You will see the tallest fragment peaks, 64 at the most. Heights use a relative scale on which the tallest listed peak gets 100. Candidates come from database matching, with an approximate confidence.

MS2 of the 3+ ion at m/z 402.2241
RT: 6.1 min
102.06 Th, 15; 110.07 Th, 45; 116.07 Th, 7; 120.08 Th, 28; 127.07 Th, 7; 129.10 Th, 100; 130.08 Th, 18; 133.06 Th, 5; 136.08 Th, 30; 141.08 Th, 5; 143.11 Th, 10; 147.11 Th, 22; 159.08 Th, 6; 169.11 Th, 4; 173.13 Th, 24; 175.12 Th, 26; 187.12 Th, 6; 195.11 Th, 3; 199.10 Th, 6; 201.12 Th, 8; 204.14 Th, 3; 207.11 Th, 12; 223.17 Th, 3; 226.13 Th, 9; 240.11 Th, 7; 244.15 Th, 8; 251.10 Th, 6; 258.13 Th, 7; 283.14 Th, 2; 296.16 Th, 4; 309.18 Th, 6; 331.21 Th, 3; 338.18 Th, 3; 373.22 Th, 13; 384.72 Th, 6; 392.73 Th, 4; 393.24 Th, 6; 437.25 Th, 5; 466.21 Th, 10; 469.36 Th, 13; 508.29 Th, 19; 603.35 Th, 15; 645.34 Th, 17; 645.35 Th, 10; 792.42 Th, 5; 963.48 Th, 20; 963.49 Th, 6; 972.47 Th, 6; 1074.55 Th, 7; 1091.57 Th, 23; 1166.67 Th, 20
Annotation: 175.12 [y1], 338.18 [y2], 437.25 [y3], 508.29 [y4], 645.35 [y5], 792.42 [y6], 963.48 [y8], 1091.57 [y9], 1074.55 [y9-NH3], 110.07 [Imm-H], 120.08 [Imm-F], 136.08 [Imm-Y]
Likeliest peptide: IKGNFHAVYR
Confidence: confident, 99%
Formula: C56H85N17O13
Mass error: -0.7 ppm
Share of listed intensity explained: 34%
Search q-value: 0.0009
Precursor neutral mass: 1203.650 Da
Stretches of unproven order: G3-N4

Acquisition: Protease: trypsin.